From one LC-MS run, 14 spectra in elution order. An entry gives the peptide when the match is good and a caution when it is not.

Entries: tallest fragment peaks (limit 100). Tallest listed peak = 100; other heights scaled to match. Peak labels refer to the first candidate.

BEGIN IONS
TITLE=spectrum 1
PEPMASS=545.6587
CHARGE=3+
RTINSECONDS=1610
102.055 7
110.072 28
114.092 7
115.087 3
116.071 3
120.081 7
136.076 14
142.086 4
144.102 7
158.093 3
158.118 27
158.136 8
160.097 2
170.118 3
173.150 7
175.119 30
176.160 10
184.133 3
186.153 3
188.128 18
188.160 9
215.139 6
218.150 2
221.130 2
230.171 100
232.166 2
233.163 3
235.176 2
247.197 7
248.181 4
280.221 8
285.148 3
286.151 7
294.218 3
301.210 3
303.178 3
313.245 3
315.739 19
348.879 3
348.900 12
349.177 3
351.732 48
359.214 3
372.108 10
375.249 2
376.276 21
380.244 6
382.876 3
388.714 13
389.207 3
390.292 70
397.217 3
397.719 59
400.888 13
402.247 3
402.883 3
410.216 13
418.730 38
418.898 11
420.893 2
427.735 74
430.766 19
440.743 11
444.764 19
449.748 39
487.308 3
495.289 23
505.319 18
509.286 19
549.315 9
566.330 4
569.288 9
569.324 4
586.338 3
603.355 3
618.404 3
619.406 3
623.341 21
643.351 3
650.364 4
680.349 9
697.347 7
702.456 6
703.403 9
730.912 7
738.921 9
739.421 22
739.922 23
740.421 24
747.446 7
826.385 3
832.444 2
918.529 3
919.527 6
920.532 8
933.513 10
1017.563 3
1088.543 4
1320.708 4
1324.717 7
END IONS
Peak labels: no ion series assigned
Assignment: not identified
Observed mass: 1633.954 Da

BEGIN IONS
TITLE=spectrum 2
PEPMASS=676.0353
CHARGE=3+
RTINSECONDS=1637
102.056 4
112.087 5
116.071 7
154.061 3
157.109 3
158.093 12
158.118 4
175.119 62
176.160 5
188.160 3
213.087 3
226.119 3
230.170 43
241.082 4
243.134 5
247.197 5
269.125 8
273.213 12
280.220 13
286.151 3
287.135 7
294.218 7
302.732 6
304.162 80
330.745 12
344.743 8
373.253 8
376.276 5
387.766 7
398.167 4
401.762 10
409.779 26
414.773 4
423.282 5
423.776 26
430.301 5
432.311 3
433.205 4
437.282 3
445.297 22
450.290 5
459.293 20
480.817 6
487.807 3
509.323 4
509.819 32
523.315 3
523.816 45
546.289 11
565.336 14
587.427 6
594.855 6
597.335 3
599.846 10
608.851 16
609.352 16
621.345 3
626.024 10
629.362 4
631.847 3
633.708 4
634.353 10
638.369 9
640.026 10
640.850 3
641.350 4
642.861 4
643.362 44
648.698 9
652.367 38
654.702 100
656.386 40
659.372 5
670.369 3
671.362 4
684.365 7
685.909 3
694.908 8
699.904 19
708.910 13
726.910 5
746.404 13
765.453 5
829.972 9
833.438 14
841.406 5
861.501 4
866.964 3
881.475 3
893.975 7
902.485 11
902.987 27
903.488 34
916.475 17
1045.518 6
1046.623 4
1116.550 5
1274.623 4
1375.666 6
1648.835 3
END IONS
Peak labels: 654.702 = precursor-64^3, 304.162 = y2, 175.119 = y1, 523.816 = b6^2, 230.170 = tag ion, 423.776 = b4^2, 459.293 = b5^2, 916.475 = y8-64, 833.438 = y7, 746.404 = y6, 158.093 = y1-17, 546.289 = y4, 373.253 = b3^2, 344.743 = b2^2, 294.218 = b1^2, 287.135 = y2-17, 684.365 = b9^2, 587.427 = b1, 1375.666 = y13-64, 1045.518 = y9-64, 112.087 = immonium R-17, 659.372 = y5, 1116.550 = y10-64, 450.290 = b5-18^2, 1046.623 = b6, 433.205 = y3, 1274.623 = y12-64, 102.056 = immonium E, 414.773 = b4-18^2, 641.350 = b8^2 13C, 631.847 = b8-18^2, 640.850 = b8^2, 597.335 = b7^2, 157.109 = y1-18, 286.151 = y2-18
Assignment: (+229.16)-K(+229.16)TGTAEM(+15.99)SSILEER (confident, 99%)
Molecular formula: C79[13C]8H150N20[15N]2O30S
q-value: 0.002
Observed mass: 2025.084 Da

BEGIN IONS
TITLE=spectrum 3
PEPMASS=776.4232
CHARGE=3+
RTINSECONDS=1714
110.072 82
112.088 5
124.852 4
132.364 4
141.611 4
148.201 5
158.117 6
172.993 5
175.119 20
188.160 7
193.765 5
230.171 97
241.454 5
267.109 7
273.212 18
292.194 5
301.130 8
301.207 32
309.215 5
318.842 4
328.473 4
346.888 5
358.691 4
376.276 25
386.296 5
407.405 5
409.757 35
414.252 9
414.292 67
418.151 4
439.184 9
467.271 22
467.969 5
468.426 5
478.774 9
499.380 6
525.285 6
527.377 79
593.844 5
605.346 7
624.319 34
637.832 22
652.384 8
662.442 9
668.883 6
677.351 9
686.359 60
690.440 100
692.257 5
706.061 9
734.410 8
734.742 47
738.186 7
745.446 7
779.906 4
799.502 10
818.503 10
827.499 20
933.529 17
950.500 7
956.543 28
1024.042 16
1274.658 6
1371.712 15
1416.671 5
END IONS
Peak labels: 690.440 = b4, 230.171 = tag ion, 110.072 = immonium H, 527.377 = b3, 414.292 = b2, 686.359 = y10^2, 409.757 = y5^2, 301.207 = b1, 956.543 = b6, 637.832 = y9^2, 467.271 = y6^2, 827.499 = b5, 175.119 = y1, 273.212 = a1, 933.529 = y6, 1371.712 = y10, 799.502 = a5, 818.503 = y5, 662.442 = a4, 414.252 = b5^2, 677.351 = y10-18^2, 439.184 = int(PPED), 478.774 = b6^2, 301.130 = int(YH), 267.109 = int(HE), 1274.658 = y9, 499.380 = a3, 386.296 = a2, 112.088 = immonium R-17
Assignment: (+229.16)-ALLYHEPPEDDK(+229.16)ASQR (confident, 99%)
Molecular formula: C97[13C]8H165N25[15N]2O32
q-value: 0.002
Observed mass: 2326.248 Da

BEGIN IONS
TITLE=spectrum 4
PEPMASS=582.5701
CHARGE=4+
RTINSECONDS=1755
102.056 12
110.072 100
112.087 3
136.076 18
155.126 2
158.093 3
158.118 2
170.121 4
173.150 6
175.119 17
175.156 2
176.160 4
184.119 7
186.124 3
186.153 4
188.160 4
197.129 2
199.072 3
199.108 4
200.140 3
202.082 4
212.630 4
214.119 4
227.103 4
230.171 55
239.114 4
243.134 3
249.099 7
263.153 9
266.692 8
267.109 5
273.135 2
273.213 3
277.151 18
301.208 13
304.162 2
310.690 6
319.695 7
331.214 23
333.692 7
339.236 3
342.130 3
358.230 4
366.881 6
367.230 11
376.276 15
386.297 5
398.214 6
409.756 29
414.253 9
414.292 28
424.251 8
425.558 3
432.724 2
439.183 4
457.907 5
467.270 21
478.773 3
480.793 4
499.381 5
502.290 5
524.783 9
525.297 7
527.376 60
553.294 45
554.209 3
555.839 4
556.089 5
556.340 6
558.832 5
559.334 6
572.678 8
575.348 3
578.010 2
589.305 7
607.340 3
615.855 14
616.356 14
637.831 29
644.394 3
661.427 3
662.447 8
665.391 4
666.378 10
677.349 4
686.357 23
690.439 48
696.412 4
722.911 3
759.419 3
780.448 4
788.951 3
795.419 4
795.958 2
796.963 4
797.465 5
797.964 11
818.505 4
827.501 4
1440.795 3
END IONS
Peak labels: 110.072 = immonium H, 230.171 = tag ion, 553.294 = b3, 331.214 = y3^2, 277.151 = b3^2, 376.276 = y1, 616.356 = y8^2 13C, 615.855 = y8^2, 102.056 = immonium E, 367.230 = b1, 666.378 = b4, 266.692 = y2^2, 424.251 = b2, 525.297 = a3, 333.692 = b4^2, 184.119 = b1^2, 559.334 = y7^2 13C, 398.214 = b5^2, 558.832 = y7^2, 502.290 = y6^2, 795.419 = b5, 665.391 = y9^2, 212.630 = b2^2, 607.340 = y8-17^2, 661.427 = y3, 644.394 = y3-17, 339.236 = a1, 112.087 = immonium R-17, 759.419 = y4-17, 432.724 = b6-18^2
Assignment: (+229.16)-HGEIESNVNLQVDERK(+229.16) isolated at M+2 (leaning, 70%); alternatively (+229.16)-HGEIESN(+0.98)VNLQVDERK(+229.16) isolated at M+1 (doubtful, 25%)
Observed mass: 2326.251 Da (M+2 peak)

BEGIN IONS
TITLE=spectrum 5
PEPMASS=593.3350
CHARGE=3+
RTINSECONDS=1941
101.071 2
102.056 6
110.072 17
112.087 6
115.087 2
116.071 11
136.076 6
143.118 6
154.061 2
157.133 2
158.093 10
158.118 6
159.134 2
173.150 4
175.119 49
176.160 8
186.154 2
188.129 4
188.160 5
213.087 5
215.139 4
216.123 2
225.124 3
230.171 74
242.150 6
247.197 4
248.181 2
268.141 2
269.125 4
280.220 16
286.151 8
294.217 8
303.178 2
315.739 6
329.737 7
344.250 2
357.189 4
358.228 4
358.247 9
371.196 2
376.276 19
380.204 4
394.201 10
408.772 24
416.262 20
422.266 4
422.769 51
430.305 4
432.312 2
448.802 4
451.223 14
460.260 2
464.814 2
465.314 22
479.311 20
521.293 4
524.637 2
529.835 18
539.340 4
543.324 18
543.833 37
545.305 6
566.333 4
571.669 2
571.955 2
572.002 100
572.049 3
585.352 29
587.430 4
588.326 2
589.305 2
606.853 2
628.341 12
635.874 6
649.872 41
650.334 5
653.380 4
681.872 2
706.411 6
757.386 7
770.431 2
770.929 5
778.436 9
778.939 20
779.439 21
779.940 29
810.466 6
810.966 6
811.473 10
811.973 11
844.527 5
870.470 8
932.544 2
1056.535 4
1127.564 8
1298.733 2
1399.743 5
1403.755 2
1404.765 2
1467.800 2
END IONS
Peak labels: 572.002 = precursor-64^3, 230.171 = tag ion, 422.769 = b4^2, 175.119 = y1, 543.833 = b6^2, 479.311 = b5^2, 416.262 = y3, 628.341 = y5-64, 158.093 = y1-17, 358.247 = b3^2, 1127.564 = y10-64, 294.217 = b1^2, 870.470 = y7-64, 286.151 = y2-17, 757.386 = y6-64, 329.737 = b2^2, 102.056 = immonium E, 112.087 = immonium R-17, 545.305 = y4, 844.527 = b4, 587.430 = b1, 1056.535 = y9-64, 303.178 = y2, 681.872 = b8^2, 101.071 = immonium Q, 371.196 = int(ELQ), 1298.733 = b8-64
Assignment: (+229.16)-K(+229.16)AGEIEM(+15.99)ELQR (confident, 99%)
Molecular formula: C70[13C]8H134N18[15N]2O24S
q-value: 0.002
Observed mass: 1776.983 Da

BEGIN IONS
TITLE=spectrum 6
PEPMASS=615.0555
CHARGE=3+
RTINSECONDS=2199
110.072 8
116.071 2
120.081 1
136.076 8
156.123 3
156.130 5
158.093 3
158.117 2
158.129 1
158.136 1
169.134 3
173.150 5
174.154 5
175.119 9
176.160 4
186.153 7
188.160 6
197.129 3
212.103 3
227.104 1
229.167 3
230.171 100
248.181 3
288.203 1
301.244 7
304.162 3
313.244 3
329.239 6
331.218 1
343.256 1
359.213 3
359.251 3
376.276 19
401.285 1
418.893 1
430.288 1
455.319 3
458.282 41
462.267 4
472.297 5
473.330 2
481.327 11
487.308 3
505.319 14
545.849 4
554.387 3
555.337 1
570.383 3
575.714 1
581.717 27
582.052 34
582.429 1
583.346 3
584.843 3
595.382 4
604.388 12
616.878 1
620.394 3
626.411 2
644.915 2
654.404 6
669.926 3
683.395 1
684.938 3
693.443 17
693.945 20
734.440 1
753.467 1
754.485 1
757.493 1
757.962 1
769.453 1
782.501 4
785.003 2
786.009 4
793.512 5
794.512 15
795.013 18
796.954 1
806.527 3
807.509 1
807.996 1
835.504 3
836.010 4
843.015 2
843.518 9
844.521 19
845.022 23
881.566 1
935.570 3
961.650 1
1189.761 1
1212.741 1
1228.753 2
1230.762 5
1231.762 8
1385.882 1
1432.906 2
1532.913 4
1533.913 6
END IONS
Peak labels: 230.171 = tag ion, 458.282 = b1, 693.945 = y8^2 13C, 376.276 = y1, 693.443 = y8^2, 505.319 = y2, 604.388 = y3, 481.327 = y4^2, 654.404 = b3, 595.382 = y6^2, 782.501 = int(PVVEK(+229.16)), 545.849 = y5^2, 620.394 = b6^2, 669.926 = b7^2, 487.308 = y2-18, 359.251 = y1-17, 644.915 = y7^2, 626.411 = a3, 881.566 = int(PVVEK(+229.16)V), 961.650 = y4, 753.467 = b4, 1189.761 = y6, 430.288 = a1, 555.337 = b2, 734.440 = b8^2, 1385.882 = y8
Assignment: (+229.16)-K(+100.02)PVVEK(+229.16)VEK(+229.16) (fairly confident, 90%)
Molecular formula: C76[13C]12H150N15[15N]3O23
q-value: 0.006
Observed mass: 1842.145 Da

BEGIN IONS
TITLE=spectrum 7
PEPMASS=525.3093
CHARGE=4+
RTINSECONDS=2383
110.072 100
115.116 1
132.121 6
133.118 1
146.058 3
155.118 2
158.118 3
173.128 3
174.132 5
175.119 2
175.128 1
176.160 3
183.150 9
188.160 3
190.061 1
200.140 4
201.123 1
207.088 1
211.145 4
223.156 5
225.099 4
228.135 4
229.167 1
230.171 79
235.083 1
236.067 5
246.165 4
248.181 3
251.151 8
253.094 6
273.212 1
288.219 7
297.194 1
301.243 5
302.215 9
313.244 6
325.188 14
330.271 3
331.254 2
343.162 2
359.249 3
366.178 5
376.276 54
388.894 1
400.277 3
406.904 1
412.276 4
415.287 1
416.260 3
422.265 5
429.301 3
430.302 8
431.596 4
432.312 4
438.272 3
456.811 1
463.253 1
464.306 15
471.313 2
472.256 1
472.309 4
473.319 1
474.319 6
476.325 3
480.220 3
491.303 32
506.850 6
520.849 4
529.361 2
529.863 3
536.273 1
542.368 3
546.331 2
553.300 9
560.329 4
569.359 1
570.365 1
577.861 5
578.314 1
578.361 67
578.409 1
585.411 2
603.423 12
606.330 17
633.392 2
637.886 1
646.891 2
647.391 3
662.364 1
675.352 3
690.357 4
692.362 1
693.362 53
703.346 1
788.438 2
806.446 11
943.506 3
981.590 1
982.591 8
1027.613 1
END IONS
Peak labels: 110.072 = immonium H, 230.171 = tag ion, 578.361 = b6^2, 376.276 = y1, 693.362 = y4, 491.303 = y2, 606.330 = y3, 464.306 = b4^2, 806.446 = y5, 251.151 = int(HL), 253.094 = int(DH), 223.156 = int(HL-28), 366.178 = int(IDH), 431.596 = b7^3, 520.849 = b5^2, 225.099 = int(DH-28), 200.140 = int(LN-28), 228.135 = int(LN), 173.128 = int(LS-28), 359.249 = y1-17, 675.352 = y4-18, 943.506 = y6, 480.220 = int(NIDH), 343.162 = int(NID), 788.438 = y5-18, 646.891 = b7^2, 463.253 = y6-18^2, 637.886 = b7-18^2, 472.256 = y6^2, 569.359 = b6-18^2, 201.123 = int(LS)
Assignment: (+229.16)-K(+229.16)P(+15.99)LNIDHLSDDK(+229.16) (leaning, 70%); alternatively another sequence or form (doubtful, 30%)
Observed mass: 2097.208 Da

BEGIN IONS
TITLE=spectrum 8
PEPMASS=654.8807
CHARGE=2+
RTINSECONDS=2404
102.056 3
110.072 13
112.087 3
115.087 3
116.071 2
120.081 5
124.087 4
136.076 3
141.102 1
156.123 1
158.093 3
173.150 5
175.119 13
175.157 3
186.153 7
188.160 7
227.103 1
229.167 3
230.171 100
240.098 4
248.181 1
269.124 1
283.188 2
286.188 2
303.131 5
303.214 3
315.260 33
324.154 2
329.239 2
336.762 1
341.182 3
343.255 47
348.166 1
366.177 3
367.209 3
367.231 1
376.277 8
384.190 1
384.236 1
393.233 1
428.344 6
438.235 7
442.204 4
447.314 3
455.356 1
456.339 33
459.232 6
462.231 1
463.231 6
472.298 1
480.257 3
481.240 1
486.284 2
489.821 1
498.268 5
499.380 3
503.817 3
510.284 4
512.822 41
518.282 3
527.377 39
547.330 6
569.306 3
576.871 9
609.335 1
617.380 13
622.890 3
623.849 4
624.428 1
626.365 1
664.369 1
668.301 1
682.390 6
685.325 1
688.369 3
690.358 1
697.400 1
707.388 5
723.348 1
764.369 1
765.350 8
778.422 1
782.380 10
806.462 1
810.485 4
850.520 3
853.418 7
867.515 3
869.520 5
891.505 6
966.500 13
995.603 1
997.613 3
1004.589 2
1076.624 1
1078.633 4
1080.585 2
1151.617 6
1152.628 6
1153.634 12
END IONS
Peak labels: 230.171 = tag ion, 343.255 = b1, 527.377 = b3, 315.260 = a1, 456.339 = b2, 175.119 = y1, 966.500 = y7, 782.380 = y5, 765.350 = y5-17, 853.418 = y6, 428.344 = a2, 120.081 = immonium F, 112.087 = immonium R-17, 102.056 = immonium E, 499.380 = a3, 158.093 = y1-17, 764.369 = y5-18
Assignment: (+229.16)-LIAFW(+31.99)LER (fairly confident, 85%); alternatively another sequence or form (doubtful, 15%)
Molecular formula: C60[13C]4H98N13[15N]O15
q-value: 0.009
Observed mass: 1307.747 Da

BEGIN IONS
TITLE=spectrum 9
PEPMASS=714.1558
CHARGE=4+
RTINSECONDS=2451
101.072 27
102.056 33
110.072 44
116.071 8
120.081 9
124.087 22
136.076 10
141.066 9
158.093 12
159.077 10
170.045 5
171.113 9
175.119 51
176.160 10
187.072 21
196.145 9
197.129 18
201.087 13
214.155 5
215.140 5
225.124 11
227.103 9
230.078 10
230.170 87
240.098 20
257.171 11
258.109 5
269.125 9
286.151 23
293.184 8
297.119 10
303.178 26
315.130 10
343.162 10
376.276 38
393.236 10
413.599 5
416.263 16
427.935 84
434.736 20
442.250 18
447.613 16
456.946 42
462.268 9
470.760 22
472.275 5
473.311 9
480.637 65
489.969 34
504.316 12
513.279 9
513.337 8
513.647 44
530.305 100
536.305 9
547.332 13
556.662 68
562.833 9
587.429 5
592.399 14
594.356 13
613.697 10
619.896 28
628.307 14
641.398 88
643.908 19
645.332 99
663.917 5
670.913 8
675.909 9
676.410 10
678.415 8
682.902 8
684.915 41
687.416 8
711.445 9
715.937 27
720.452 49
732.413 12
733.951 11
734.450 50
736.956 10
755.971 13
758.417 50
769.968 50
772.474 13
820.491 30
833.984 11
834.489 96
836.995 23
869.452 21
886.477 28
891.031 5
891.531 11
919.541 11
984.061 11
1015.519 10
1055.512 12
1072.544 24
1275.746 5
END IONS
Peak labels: 530.305 = y4, 645.332 = y5, 230.170 = tag ion, 175.119 = y1, 758.417 = y6, 110.072 = immonium H, 102.056 = immonium E, 886.477 = y7, 101.072 = immonium Q, 303.178 = y2, 1072.544 = y9, 286.151 = y2-17, 869.452 = y7-17, 434.736 = y7-18^2, 416.263 = y3, 628.307 = y5-17, 158.093 = y1-17, 1055.512 = y9-17, 1015.519 = y8, 343.162 = int(IDN), 315.130 = int(GEQ), 297.119 = int(GEQ-18), 513.279 = y4-17, 587.429 = b1
Assignment: (+229.16)-K(+229.16)K(+229.16)HADTVAELGEQIDNLQR isolated at M+1 (fairly confident, 90%)
Molecular formula: C115[13C]12H213N32[15N]3O38
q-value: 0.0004
Observed mass: 2852.594 Da (M+1 peak)

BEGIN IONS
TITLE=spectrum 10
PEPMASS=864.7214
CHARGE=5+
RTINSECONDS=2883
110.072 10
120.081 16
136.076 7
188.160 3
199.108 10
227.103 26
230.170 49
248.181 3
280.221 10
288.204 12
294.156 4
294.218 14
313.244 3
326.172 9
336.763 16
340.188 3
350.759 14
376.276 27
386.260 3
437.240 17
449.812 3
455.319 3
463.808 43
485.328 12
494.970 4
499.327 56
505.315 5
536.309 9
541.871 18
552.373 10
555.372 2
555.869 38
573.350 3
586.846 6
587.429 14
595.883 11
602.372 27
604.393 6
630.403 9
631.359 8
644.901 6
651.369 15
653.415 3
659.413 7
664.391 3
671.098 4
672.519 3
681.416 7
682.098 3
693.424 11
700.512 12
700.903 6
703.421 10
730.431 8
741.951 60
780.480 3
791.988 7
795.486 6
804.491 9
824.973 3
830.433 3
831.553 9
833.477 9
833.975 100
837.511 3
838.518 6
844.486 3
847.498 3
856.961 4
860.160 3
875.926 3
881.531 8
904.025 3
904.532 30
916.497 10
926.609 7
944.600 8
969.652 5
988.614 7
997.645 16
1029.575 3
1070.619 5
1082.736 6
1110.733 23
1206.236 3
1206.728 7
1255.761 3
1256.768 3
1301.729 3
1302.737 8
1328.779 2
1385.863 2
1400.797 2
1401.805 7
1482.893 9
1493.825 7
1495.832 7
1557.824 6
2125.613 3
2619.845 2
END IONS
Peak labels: 741.951 = y9^2, 499.327 = b5^2, 230.170 = tag ion, 463.808 = b4^2, 555.869 = b6^2, 904.532 = y12^2, 376.276 = y1, 602.372 = y3, 227.103 = int(PE), 1110.733 = b6, 437.240 = int(PPLE), 997.645 = b5, 587.429 = b1, 294.218 = b1^2, 350.759 = b2^2, 700.512 = b2, 693.424 = y8^2, 595.883 = b7-17^2, 703.421 = y4, 552.373 = int(PPK(+229.16)), 199.108 = int(TP), 326.172 = int(EVP), 536.309 = int(PPLEV), 831.553 = b9^2, 804.491 = b16^3, 1482.893 = y9, 944.600 = b11^2, 881.531 = int(PPK(+229.16)EVT), 926.609 = b4, 1206.728 = b16^2 13C, 681.416 = int(PK(+229.16)PE), 1082.736 = a6, 604.393 = b7^2, 644.901 = y7^2, 969.652 = a5, 505.315 = y2, 494.970 = y9^3, 837.511 = b17^3, 455.319 = int(PK(+229.16)), 1255.761 = b17^2, 340.188 = int(IPE), 1206.236 = b16^2, 672.519 = a2, 780.480 = int(PPK(+229.16)EV), 847.498 = y11-17^2
Assignment: (+229.16)-K(+229.16)IPEAIPPK(+229.16)PESPPLEVPEVPPK(+229.16)EVTPEK(+229.16) isolated at M+2 (confident, 99%)
Molecular formula: C187[13C]20H339N38[15N]5O54
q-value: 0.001
Observed mass: 4318.571 Da (M+2 peak)

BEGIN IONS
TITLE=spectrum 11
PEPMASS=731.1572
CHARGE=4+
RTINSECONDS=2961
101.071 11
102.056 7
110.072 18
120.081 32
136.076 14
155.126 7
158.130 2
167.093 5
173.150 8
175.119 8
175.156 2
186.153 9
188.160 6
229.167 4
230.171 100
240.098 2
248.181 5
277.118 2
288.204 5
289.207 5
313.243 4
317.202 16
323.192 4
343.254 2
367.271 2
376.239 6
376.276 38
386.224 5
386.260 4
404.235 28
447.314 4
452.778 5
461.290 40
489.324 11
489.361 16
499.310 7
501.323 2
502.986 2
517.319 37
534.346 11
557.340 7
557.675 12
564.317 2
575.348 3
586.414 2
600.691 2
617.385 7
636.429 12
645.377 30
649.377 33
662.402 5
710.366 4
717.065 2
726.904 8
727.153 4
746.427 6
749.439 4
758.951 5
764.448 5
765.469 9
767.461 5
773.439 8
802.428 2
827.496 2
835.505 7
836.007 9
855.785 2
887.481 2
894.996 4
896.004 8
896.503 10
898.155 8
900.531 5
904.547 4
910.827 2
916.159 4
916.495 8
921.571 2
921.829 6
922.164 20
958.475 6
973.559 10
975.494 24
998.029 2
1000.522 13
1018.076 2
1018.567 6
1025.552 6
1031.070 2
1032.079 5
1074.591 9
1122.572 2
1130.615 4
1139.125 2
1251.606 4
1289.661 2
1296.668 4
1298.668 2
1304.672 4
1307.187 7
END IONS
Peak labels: 230.171 = tag ion, 461.290 = y5^2, 376.276 = y1, 517.319 = b3, 649.377 = y11^3, 120.081 = immonium F, 645.377 = b4, 404.235 = b2, 975.494 = b7, 317.202 = b1, 489.361 = y2, 136.076 = immonium Y, 1000.522 = b13^2, 636.429 = y3, 557.675 = y9^3 13C, 101.071 = immonium Q, 489.324 = a3, 973.559 = y11^2, 1074.591 = y13^2, 765.469 = y4, 836.007 = y9^2 13C, 773.439 = b5, 617.385 = a4, 499.310 = b3-18, 557.340 = y9^3, 102.056 = immonium E, 835.505 = y9^2, 376.239 = a2, 958.475 = b7-17, 289.207 = a1, 386.224 = b2-18, 452.778 = y5-17^2, 1251.606 = b9, 749.439 = int(YK(+229.16)LD), 904.547 = y5-17, 575.348 = y7^2, 502.986 = y8^3, 921.571 = y5, 277.118 = int(FE), 1031.070 = y12^2, 1122.572 = b8
Assignment: (+229.16)-SSLQQSDFEYK(+229.16)LDREFLK(+229.16) isolated at M+1 (confident, 99%)
Molecular formula: C124[13C]12H213N28[15N]3O39
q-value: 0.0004
Observed mass: 2920.600 Da (M+1 peak)

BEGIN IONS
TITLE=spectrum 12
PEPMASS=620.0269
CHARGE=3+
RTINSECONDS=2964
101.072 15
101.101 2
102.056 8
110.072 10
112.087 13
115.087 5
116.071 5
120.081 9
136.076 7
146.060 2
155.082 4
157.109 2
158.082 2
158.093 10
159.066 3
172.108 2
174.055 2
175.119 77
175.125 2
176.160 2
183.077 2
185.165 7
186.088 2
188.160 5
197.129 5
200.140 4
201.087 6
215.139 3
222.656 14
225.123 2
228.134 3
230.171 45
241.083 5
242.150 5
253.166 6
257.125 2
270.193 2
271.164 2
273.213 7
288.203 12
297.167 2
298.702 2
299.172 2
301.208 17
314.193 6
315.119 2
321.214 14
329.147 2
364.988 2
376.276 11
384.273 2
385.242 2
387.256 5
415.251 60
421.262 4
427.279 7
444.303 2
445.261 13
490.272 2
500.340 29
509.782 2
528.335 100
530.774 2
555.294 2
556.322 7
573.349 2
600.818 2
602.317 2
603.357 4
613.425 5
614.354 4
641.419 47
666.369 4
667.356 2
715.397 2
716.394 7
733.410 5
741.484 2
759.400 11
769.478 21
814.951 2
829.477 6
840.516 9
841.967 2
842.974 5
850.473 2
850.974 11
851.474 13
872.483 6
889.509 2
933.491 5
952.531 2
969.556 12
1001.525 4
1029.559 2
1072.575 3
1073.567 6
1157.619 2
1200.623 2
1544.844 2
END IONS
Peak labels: 528.335 = b4, 175.119 = y1, 415.251 = b3, 641.419 = b5, 230.171 = tag ion, 500.340 = a4, 301.208 = b1, 112.087 = immonium R-17, 158.093 = y1-17, 102.056 = immonium E, 273.213 = a1, 201.087 = int(AE), 314.193 = y2-17, 387.256 = a3, 613.425 = a5, 614.354 = precursor-17^3, 228.134 = int(GGL), 157.109 = y1-18, 183.077 = int(AE-18), 270.193 = int(LR), 329.147 = int(AGAE), 600.818 = y10-17^2, 1200.623 = y10-17
Assignment: (+229.16)-AGGLLW(+31.99)LRAAGAERR (doubtful, 35%); alternatively another sequence or form (leaning, 65%)
Observed mass: 1857.059 Da

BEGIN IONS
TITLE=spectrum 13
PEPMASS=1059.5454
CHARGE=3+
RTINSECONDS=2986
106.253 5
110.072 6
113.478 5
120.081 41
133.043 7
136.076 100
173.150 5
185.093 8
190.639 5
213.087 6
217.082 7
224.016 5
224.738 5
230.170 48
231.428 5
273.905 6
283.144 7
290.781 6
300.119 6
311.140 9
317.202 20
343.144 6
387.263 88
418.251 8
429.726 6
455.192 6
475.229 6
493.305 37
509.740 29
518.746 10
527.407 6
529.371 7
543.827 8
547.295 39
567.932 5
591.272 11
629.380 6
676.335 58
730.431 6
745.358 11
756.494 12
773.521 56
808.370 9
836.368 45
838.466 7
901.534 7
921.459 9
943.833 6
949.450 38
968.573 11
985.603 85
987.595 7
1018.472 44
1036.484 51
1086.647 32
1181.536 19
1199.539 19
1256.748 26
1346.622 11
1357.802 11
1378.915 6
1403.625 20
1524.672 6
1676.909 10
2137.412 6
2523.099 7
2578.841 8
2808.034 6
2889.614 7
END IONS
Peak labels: 136.076 = immonium Y, 387.263 = y4^2, 985.603 = y6, 676.335 = b4, 773.521 = y4, 1036.484 = b7, 230.170 = tag ion, 836.368 = b5, 1018.472 = b7-18, 120.081 = immonium F, 547.295 = b3, 949.450 = b6, 493.305 = y6^2, 1086.647 = y7, 1256.748 = y9, 317.202 = b1, 1403.625 = b10, 1199.539 = b8, 1181.536 = b8-18, 756.494 = y4-17, 968.573 = y6-17, 1346.622 = b9, 1357.802 = y10, 921.459 = a6, 808.370 = a5, 311.140 = int(YF), 543.827 = y7^2, 185.093 = int(PD-28), 418.251 = b2, 133.043 = immonium C(cam), 529.371 = y2-17, 217.082 = int(SE), 283.144 = int(YF-28), 455.192 = int(SYFG), 213.087 = int(PD)
Assignment: (+229.16)-STEEC(+57.02)LSYFGVSETTGLTPDQVK(+229.16)R(+14.02) (fairly confident, 85%); alternatively another sequence or form (doubtful, 15%)
Molecular formula: C132[13C]8H224N32[15N]2O47S
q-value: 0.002
Observed mass: 3175.614 Da

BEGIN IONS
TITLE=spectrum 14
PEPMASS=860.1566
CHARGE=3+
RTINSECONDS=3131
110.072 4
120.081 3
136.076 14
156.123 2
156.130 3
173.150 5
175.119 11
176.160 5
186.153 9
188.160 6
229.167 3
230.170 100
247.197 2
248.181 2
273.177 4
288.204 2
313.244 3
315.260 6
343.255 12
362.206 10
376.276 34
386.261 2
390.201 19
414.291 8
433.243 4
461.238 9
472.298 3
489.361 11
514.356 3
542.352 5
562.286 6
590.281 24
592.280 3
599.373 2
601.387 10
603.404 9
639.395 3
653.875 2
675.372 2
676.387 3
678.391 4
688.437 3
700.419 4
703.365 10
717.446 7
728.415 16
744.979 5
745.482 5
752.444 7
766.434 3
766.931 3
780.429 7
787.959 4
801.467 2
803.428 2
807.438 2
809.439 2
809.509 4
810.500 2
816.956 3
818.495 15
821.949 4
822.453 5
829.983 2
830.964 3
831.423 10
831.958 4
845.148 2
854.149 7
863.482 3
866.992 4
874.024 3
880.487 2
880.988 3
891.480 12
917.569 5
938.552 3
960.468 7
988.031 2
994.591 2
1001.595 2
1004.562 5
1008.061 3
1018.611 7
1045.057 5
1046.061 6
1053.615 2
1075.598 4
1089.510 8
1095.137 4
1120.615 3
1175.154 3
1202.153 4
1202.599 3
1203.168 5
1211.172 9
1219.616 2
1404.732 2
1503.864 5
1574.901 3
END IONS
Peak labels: no ion series assigned
Assignment: no reliable match
Observed mass: 2577.448 Da

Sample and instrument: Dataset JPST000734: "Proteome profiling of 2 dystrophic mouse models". This sample is of Mus musculus origin. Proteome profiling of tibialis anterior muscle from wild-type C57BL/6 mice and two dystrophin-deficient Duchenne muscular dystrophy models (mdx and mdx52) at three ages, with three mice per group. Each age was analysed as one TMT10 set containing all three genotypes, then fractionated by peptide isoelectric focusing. Conditions of this sample: strain: C57BL/6 background; material: tibialis anterior muscle; health: mixed: healthy and Duchenne muscular dystrophy models; time: 16 weeks of age; multiplexed genotypes: wild type, mdx, mdx52 (3 mice each); fraction: IEF fraction 72. Digestion protease: trypsin. Spectra from Q Exactive, fragmentation method HCD.